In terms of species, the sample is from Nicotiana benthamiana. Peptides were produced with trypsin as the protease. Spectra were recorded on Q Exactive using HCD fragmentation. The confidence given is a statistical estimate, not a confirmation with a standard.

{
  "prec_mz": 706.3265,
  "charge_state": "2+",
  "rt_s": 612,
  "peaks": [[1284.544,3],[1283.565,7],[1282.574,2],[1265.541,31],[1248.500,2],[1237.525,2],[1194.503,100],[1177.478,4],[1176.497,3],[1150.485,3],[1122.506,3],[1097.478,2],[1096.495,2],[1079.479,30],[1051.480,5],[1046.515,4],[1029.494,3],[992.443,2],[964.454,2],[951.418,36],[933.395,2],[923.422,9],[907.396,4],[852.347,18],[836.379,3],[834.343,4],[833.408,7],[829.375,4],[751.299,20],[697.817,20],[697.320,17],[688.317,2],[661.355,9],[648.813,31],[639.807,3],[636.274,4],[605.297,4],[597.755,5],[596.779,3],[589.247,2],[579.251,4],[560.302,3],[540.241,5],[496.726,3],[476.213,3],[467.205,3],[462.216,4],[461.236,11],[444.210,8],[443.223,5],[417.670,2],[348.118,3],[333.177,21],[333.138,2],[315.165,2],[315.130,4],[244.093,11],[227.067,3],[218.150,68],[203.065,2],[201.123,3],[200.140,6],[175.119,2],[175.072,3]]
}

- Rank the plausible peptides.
  DSYGRGDTVQDAK (99%)

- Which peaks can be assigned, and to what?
  175.072 = a2, 200.140 = y2-H2O, 201.123 = y2-NH3, 203.065 = b2, 218.150 = y2, 244.093 = internal QD, 315.130 = internal QDA, 315.165 = y3-H2O, 333.177 = y3, 348.118 = b3-H2O, 417.670 = b8-H2O^2, 443.223 = y4-H2O, 444.210 = y4-NH3, 461.236 = y4, 467.205 = b9-H2O^2, 476.213 = b9^2, 540.241 = b10^2, 560.302 = y5, 579.251 = b5, 589.247 = b11-NH3^2, 596.779 = y11-NH3^2, 597.755 = b11^2, 605.297 = y11^2, 636.274 = b6, 639.807 = y12-H2O^2, 648.813 = y12^2, 661.355 = y6, 697.320 = precursor-H2O^2, 697.817 = precursor-NH3^2, 751.299 = b7, 833.408 = y8, 834.343 = b8-H2O, 852.347 = b8, 923.422 = a9, 951.418 = b9, 1029.494 = y10-NH3, 1046.515 = y10, 1051.480 = a10, 1079.479 = b10, 1176.497 = b11-H2O, 1177.478 = b11-NH3, 1194.503 = b11, 1265.541 = b12

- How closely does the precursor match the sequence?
  Computed m/z 706.3260, giving +0.6 ppm error.

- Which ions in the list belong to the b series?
  b2, b5, b6, b7, b8, b9, b10, b11 and b12.